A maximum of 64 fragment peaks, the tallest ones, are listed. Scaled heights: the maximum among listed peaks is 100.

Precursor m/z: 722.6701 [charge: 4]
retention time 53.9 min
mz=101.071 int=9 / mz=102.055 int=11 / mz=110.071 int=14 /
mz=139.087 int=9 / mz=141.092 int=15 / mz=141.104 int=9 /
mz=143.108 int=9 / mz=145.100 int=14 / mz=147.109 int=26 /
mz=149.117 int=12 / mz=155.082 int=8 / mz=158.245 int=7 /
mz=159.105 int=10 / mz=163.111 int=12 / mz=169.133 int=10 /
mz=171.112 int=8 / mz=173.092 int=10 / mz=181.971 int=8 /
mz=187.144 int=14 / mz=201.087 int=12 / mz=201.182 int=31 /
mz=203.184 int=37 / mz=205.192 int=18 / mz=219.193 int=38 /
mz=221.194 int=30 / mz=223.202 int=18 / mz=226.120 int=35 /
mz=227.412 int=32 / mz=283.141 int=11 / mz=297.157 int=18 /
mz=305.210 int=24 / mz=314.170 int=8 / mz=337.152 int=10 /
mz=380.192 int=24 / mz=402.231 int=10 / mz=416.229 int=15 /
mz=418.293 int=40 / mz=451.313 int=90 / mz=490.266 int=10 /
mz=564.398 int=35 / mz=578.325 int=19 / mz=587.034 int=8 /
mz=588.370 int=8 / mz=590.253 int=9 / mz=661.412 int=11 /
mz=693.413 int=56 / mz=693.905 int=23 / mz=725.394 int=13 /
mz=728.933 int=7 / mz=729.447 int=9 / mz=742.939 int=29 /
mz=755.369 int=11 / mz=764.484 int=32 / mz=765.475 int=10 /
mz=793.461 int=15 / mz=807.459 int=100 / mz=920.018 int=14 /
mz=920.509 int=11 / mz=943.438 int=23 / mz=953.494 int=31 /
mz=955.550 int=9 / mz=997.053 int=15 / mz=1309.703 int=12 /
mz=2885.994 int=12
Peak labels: {"y1": 451.313, "y2": 564.398, "y4": 764.484, "b1": 418.293, "b2": 578.325, "b3": 725.394, "b5": 953.494, "b6(2+)": 693.413, "b7(2+)": 742.939, "b8(2+)": 807.459, "b10(2+)": 920.018, "b11(2+)": 955.550, "y10-NH3(2+)": 693.905, "b12-H2O(2+)": 997.053, "int(AT-H2O)": 155.082, "int(AT)": 173.092, "int(AE)": 201.087, "int(PQ)": 226.120, "int(PQA)": 297.157, "int(IAE)": 314.170, "int(LDK[iTRAQ8plex])": 661.412, "immonium Q": 101.071, "immonium E": 102.055, "cleaved tag": 305.210}
First choice: [iTRAQ8plex]-LC[Carbamidomethyl]FLDK[iTRAQ8plex]VEPQATIAEIK[iTRAQ8plex]
Conf.: 0.99
Modified residues: an iTRAQ 8-plex tag on the N-terminus, carbamidomethylation on C2, an iTRAQ 8-plex tag on K6 and an iTRAQ 8-plex tag on K17
Error: -5.0 ppm
Bonds covered: 12 of 16
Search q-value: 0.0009
Neutral mass: 2886.651 Da
Order taken from the database: L4-D5, P9-Q10, T12-I13, A14-E15

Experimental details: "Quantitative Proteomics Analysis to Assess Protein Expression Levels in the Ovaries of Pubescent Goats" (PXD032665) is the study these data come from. Sample from Capra hircus. Recorded for this sample: strain: Anhui white goat; material: ovary; itraq mix: prepubertal and pubertal ovaries. The peptides result from digestion with trypsin. Acquired on Q Exactive HF.